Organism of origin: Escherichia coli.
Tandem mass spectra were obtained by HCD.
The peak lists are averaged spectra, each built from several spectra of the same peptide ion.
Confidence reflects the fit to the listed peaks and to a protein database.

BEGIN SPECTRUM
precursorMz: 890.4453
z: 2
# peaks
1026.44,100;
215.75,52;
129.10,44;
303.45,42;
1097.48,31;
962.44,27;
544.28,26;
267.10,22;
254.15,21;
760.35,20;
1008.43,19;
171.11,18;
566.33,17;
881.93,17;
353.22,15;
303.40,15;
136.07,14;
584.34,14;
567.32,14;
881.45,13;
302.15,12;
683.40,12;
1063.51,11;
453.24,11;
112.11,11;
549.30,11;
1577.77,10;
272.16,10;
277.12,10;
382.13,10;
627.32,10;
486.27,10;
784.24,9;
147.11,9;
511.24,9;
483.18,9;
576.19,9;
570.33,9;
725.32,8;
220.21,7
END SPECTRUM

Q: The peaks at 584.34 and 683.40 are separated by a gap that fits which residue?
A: That is a gap of 99.06, so it matches valine (V) (residue mass 99.07).

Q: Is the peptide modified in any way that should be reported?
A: Yes. To be listed: oxidation on M16.

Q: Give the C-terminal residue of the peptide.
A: That is threonine (T).

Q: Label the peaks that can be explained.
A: 1026.44 [y9], 1097.48 [y10], 962.44 [y9-CH4SO], 544.28 [internal-PGFIE], 267.10 [y2], 254.15 [b3-H2O], 1008.43 [y9-H2O], 171.11 [b2], 566.33 [b6-H2O], 881.93 [prec-NH3++], 353.22 [b4-H2O], 584.34 [b6], 567.32 [b6-NH3], 881.45 [prec-H2O++], 302.15 [internal-PGF], 683.40 [b7], 272.16 [b3], 382.13 [y3], 483.18 [y4]

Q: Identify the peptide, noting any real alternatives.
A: GITVNVVAPGFIETDM[Oxidation]T
Chance of being right: 99%

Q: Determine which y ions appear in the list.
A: y2, y3, y4, y9 and y10.